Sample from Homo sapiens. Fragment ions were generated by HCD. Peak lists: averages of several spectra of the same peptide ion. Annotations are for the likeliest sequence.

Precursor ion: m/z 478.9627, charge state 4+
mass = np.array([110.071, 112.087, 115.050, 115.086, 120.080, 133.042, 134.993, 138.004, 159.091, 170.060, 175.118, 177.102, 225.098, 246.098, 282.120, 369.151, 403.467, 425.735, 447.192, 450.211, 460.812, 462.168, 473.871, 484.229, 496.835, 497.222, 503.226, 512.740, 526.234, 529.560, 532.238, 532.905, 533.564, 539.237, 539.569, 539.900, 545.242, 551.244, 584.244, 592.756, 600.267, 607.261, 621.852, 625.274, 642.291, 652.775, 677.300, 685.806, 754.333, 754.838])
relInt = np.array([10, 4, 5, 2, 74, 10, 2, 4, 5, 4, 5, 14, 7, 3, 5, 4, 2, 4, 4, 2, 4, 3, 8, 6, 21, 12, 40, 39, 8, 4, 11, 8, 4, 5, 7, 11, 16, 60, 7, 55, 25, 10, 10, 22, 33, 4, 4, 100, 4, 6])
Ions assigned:
| m/z | ion |
|---|---|
| 175.118 | y1 +R |
| 607.261 | y6 |
| 484.229 | y9++ +GFR |
| 512.740 | y10++ +G |
| 592.756 | y11++ +C(cam) |
| 642.291 | y12++ +V |
| 685.806 | y13++ +S |
| 754.333 | y14++ +H |
| 503.226 | y14+++ |
| 532.238 | y15+++ +S |
| 551.244 | y16+++ +G |
| 600.267 | y17+++ +F |
| 115.050 | b2 +GG |
| 584.244 | y11-NH3++ |
| 225.098 | int(SH) |
| 282.120 | int(GSH) |
| 369.151 | int(GSHS) |
| 110.071 | imm(H) |
| 112.087 | imm(R-NH3) |
| 120.080 | imm(F) |
| 133.042 | imm(C(cam)) |
| 754.838 | y14++ isotope |
First choice: GGFGSHSVC(cam)GGFRAGSC(cam)GR, 99%
Mods: carbamidomethylation on C9 and carbamidomethylation on C17
Share of listed intensity explained: 72%
Bonds covered: 11 of 18